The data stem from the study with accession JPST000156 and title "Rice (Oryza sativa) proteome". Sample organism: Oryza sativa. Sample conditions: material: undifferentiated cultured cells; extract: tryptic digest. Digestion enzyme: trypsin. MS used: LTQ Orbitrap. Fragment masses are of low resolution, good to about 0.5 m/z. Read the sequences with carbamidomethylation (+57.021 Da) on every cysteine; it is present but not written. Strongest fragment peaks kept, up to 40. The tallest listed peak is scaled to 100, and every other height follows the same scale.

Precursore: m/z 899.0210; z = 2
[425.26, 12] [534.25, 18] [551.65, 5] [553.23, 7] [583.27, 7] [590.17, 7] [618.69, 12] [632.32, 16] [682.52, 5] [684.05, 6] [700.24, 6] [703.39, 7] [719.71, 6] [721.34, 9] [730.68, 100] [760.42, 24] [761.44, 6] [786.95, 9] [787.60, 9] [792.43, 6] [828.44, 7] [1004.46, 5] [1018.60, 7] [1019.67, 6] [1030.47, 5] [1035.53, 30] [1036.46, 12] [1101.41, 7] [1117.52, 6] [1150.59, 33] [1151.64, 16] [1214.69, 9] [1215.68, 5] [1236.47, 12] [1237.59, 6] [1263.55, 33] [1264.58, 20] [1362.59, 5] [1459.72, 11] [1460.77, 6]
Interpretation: [Gln->pyro-Glu]-QILPVLDKFGAAMALVK - firm
Mods: cyclisation to pyroglutamate on the N-terminus
Theoretical neutral mass: 1796.0270 Da
Precursor error: +0.2 ppm
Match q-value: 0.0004
From protein: Os02g0622400 protein (Os02g0622400, A0A0P0VLS3)
Protein's organism: Oryza sativa
Neutral mass: 1796.027 Da
Ion assignments:
534.25,b5
583.27,b11^2+
632.32,y6
703.39,y7
721.34,y14-18^2+
730.68,y14^2+
760.42,y8
761.44,y8 M+1
786.95,y15^2+
1018.60,y10-17
1035.53,y10
1036.46,y10 M+1
1150.59,y11
1151.64,y11 M+1
1263.55,y12
1264.58,y12 M+1
1362.59,y13
1459.72,y14
1460.77,y14 M+1